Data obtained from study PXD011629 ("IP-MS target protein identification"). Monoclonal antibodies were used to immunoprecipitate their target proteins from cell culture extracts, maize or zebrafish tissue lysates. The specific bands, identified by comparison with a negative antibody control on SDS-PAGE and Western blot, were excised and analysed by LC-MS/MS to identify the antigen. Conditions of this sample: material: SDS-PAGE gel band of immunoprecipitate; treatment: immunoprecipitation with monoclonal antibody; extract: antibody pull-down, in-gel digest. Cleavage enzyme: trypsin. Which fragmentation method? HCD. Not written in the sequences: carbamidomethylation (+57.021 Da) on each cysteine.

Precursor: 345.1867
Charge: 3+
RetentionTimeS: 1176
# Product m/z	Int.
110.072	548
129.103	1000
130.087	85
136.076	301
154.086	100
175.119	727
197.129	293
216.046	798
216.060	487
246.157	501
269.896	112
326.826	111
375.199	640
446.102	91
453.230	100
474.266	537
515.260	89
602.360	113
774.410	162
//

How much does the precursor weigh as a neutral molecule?
Take the m/z, subtract 1.00728, multiply what remains by 3, and you get 1032.538 Da.

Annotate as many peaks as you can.
y1 175.119 | y2 246.157 | y3 375.199 | y4 474.266 | y5 602.360 | y7 774.410 | y8^2 453.230

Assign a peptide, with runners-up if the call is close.
KMGDKVEAR
Est. probability: 99%
Close rivals: -

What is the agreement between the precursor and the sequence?
Against the calculated m/z of 345.1868, the error is -0.3 ppm.

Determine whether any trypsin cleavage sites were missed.
Yes: after K1 and K5 (2 in all).

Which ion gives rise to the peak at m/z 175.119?
m/z 175.119, ion y1, the last residue (R), charge 1+.